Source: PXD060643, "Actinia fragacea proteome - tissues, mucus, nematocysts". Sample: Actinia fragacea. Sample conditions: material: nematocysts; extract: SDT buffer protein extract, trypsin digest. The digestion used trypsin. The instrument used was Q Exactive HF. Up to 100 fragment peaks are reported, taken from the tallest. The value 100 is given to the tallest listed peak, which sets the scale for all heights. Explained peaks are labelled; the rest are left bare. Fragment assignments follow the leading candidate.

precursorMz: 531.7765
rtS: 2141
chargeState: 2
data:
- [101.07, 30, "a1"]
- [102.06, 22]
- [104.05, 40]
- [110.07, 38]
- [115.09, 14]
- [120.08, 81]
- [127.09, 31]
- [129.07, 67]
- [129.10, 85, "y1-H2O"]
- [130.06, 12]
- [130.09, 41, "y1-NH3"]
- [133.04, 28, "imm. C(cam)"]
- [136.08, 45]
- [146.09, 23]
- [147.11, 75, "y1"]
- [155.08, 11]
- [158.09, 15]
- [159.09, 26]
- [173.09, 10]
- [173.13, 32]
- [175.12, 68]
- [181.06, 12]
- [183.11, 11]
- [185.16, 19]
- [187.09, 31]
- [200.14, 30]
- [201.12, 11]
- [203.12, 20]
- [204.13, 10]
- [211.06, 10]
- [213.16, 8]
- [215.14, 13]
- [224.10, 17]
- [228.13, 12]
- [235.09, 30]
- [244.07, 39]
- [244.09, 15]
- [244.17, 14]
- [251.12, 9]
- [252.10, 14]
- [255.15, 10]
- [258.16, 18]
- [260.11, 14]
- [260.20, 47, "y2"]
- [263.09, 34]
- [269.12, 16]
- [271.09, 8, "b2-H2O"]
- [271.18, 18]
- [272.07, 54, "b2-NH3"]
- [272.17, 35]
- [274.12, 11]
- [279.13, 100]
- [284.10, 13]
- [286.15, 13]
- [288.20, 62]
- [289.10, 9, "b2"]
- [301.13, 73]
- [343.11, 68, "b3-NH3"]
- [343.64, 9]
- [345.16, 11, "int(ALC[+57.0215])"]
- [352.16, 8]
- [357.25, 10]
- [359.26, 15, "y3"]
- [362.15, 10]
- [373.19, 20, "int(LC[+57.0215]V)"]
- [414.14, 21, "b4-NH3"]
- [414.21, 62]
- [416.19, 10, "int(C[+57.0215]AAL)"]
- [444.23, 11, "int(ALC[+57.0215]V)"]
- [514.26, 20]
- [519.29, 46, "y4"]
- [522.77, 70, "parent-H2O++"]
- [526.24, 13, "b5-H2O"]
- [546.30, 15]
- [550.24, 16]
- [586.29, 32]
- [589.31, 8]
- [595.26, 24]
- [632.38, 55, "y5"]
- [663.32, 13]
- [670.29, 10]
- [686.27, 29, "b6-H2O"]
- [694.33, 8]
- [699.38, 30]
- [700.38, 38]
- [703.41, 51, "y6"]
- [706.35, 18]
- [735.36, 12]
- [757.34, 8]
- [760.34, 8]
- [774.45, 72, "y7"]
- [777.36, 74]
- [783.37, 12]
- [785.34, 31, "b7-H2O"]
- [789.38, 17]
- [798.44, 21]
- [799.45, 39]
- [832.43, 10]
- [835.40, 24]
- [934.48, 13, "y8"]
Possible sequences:
#1 QC[+57.0215]AALC[+57.0215]VLK (confidence 99%)
Elemental formula: C44H79N13O13S2; Calculated mass: 1061.5362 Da; Error: +2.1 ppm; Intensity explained: 33%; Cleavages seen: 8 of 8; Precursor neutral mass: 1061.538 Da